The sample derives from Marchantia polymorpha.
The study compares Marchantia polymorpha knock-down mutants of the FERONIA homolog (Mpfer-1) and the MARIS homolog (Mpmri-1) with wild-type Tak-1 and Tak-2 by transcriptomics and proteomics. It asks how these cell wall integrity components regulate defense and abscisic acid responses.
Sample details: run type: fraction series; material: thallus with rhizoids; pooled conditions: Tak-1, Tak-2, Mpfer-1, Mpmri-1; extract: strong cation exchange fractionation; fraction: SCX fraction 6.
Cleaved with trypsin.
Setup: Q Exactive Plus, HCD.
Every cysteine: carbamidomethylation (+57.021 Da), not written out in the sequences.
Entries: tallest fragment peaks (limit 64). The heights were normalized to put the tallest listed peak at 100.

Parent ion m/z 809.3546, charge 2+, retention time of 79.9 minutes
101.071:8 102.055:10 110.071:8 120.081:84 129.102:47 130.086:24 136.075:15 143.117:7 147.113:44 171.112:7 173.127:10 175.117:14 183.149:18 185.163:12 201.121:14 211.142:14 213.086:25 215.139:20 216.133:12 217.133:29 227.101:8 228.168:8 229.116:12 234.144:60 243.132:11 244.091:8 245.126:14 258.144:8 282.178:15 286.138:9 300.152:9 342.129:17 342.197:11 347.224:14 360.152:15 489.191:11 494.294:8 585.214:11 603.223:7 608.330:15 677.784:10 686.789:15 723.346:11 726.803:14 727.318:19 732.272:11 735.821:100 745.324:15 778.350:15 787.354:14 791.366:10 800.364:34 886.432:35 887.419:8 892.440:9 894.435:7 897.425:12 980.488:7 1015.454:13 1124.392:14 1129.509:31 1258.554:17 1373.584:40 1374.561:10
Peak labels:
147.11 → y1
234.14 → y2
347.22 → y3
494.29 → y4
608.33 → y5
886.43 → y7
1015.45 → y8
1129.51 → y9
1258.55 → y10
1373.58 → y11
735.82 → y12^2
245.13 → b2
360.15 → b3
489.19 → b4
732.27 → b6
1124.39 → b9
129.10 → y1-H2O
130.09 → y1-NH3
216.13 → y2-H2O
726.80 → y12-H2O^2
727.32 → y12-NH3^2
585.21 → b5-H2O
217.13 → a2
800.36 → precursor-H2O^2
173.13 → int(LS-CO)
201.12 → int(LS)
213.09 → int(PD)
244.09 → int(EN)
342.13 → int(PDE)
102.06 → Imm-E
120.08 → Imm-F
136.08 → Imm-Y
Candidate peptides:
#1 FPDENEYDNFLSK	0.99
PTMs: none
Elemental formula: C73H100N16O26
Measured neutral mass: 1616.695 Da
Order not fixed by the main ion series: Y7-D8